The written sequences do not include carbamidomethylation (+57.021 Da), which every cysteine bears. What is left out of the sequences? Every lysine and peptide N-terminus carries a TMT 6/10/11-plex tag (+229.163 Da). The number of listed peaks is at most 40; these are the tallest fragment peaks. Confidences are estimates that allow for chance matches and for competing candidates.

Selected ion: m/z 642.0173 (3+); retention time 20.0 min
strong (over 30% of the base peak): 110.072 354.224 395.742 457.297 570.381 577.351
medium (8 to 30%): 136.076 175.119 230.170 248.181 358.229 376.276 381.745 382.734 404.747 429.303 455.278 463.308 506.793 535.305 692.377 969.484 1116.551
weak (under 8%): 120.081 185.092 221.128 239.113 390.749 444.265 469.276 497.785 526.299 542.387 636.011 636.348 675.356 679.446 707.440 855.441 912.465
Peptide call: GAVLHTFGGYN[+0.9840]NSK
Confidence: 95%
Mods: deamidation on N11 | Theoretical neutral mass: 1923.0256 Da | Cleavages seen: 12 of 13 | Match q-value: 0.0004 | Protein's organism: Gallus gallus | Order not shown by the fragments: G1-A2
Peaks accounted for: {"110.072": "immonium H", "120.081": "immonium F", "136.076": "immonium Y", "230.170": "whole tag", "239.113": "internal HT", "354.224": "b5^2", "358.229": "b2", "376.276": "y1", "395.742": "b6-18^2", "404.747": "b6^2", "429.303": "a3", "457.297": "b3", "463.308": "y2", "469.276": "b7-18^2", "497.785": "b8-18^2", "506.793": "b8^2", "526.299": "b9-18^2", "535.305": "b9^2", "542.387": "a4", "570.381": "b4", "577.351": "y3", "636.011": "precursor-18^3", "636.348": "precursor-18^3+i", "675.356": "y4-17", "679.446": "a5", "692.377": "y4", "707.440": "b5", "855.441": "y5", "912.465": "y6", "969.484": "y7", "1116.551": "y8"}

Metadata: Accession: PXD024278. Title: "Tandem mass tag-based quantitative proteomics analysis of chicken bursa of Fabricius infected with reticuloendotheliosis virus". Sample source (organism): Gallus gallus. Experimental condition: strain: specific-pathogen-free chicken; material: bursa of Fabricius; fraction: 8. Proteins were subjected to digestion with trypsin. The fragmentation method was HCD, and the measurements were made on Q Exactive Plus.